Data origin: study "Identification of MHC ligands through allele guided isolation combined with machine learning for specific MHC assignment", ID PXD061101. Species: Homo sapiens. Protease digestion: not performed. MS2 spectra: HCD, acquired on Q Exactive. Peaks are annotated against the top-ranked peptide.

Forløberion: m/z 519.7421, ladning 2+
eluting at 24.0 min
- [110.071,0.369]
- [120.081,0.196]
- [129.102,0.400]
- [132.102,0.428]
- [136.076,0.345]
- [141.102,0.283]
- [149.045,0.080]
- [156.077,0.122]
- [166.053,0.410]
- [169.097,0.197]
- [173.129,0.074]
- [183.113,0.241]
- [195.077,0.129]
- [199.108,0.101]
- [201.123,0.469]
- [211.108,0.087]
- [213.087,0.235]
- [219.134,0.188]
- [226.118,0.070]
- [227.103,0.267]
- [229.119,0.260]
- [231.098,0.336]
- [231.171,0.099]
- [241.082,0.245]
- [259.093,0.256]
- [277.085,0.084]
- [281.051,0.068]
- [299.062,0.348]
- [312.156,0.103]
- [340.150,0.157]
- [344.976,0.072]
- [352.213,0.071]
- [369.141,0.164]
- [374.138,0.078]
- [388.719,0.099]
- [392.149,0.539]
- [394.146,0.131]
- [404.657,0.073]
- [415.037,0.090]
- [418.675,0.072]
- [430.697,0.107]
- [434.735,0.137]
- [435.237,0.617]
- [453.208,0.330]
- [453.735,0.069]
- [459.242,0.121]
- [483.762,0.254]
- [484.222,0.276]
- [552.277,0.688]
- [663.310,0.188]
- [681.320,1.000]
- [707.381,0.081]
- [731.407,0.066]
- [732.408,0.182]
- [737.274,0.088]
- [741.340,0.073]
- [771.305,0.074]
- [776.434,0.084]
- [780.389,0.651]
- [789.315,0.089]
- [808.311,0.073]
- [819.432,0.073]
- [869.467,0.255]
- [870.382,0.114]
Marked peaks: y3 +RDY = 453.208; y4 +V = 552.277; y5 +E = 681.320; y6 +V = 780.389; b2 +EE = 259.093; y5-H2O = 663.310; b2-H2O = 241.082; b3-H2O = 340.150; a2 = 231.098; imm(Y) = 136.076
Best candidate: EEVEVRDY, 99%
Mods: none
Mass error: +3.0 ppm
Explained intensity: 31%
Bonds covered: 4 of 7
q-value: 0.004